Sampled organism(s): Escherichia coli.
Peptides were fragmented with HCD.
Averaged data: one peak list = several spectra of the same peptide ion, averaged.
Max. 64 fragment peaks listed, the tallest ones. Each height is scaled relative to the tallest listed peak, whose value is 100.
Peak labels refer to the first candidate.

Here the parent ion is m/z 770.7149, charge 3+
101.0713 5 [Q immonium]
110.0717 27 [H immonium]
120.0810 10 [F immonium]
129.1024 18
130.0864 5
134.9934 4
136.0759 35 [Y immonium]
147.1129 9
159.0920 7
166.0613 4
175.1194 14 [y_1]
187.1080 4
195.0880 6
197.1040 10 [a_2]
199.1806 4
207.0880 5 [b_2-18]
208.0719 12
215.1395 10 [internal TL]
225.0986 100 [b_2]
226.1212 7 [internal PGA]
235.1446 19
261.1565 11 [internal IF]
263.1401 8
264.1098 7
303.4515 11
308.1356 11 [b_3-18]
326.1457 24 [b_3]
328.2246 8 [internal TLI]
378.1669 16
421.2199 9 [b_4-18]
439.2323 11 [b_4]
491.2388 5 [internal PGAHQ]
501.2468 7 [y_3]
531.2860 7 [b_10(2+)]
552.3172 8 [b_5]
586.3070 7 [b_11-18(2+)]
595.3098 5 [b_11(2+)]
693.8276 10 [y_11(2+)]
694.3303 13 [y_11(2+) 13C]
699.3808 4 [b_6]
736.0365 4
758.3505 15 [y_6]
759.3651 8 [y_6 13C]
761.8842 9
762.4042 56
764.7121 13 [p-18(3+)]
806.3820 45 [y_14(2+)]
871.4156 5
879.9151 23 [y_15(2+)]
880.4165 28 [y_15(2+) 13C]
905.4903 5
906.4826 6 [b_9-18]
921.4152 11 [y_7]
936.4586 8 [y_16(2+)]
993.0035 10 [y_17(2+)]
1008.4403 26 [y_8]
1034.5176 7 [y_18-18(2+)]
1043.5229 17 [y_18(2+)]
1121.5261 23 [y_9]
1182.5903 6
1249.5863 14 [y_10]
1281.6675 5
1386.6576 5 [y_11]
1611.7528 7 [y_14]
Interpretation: SHTLIFPGAHQLSYGAEYYR (0.99)
Mods: none; Chemical formula: C107H152N28O30; Calculated mass: 2309.1229 Da; Share of listed intensity explained: 74%; Residues the ladder does not order: S1-H2, P7-A9, G15-E17